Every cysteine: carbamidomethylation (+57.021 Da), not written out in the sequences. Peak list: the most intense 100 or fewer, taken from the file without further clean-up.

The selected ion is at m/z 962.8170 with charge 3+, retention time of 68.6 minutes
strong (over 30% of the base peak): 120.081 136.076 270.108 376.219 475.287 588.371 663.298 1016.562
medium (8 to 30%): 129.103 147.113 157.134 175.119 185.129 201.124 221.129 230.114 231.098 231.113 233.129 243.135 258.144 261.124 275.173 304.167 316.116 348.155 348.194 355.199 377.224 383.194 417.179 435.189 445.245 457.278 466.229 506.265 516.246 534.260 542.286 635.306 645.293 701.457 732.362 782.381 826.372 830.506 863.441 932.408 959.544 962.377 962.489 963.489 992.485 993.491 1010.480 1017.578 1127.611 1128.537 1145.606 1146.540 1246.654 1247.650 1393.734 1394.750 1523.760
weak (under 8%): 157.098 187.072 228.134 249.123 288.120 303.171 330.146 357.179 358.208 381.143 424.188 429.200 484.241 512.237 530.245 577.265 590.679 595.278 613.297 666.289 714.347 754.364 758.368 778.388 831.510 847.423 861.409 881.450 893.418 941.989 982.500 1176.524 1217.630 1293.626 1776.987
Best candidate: ALYPYSSVEPGDLTFTEGEEILVTQK, probability 99%
Calculated mass: 2885.4222 Da
Matched intensity: 69%
Cleavages seen: 18 of 25
Protein match: Intersectin-2 (ITSN2, Q9NZM3)
Observed mass: 2885.429 Da
Interpreted peaks: 120.081 = immonium F, 129.103 = y1-H2O, 136.076 = immonium Y, 147.113 = y1, 157.134 = a2, 185.129 = b2, 187.072 = internal-EG, 201.124 = internal-VT, 221.129 = internal-TF-CO, 230.114 = internal-TQ, 231.098 = internal-TE, 231.113 = internal-TF-H2O, 233.129 = internal-YP-CO, 243.135 = internal-EI, 249.123 = internal-TF, 258.144 = y2-NH3, 261.124 = internal-YP, 270.108 = internal-PGD, 275.173 = y2, 288.120 = internal-TEG, 316.116 = internal-EGE, 330.146 = internal-PYS-H2O, 348.155 = internal-PYS, 348.194 = b3, 358.208 = y3-H2O, 376.219 = y3, 377.224 = y3 M+1, 383.194 = internal-VEPG, 424.188 = internal-YPY, 429.200 = internal-GEEI, 435.189 = internal-PYSS, 445.245 = b4, 457.278 = y4-H2O, 475.287 = y4, 484.241 = internal-PGDLT, 534.260 = internal-PYSSV, 588.371 = y5, 663.298 = internal-PYSSVE, 701.457 = y6, 782.381 = b7, 830.506 = y7, 831.510 = y7 M+1, 863.441 = b8-H2O, 881.450 = b8, 959.544 = y8, 992.485 = b9-H2O, 993.491 = b9-H2O M+1, 1010.480 = b9, 1016.562 = y9, 1145.606 = y10, 1146.540 = b11-H2O, 1246.654 = y11, 1247.650 = y11 M+1, 1393.734 = y12

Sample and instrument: The biological material was derived from Homo sapiens. Sample details: clinical group: histologically normal; time: adult; material: monocytes; extract: basic reversed-phase peptide fractionation; method: basic reversed-phase fractionation, LTQ Orbitrap Elite; fraction: 12. Fragmentation mode: HCD.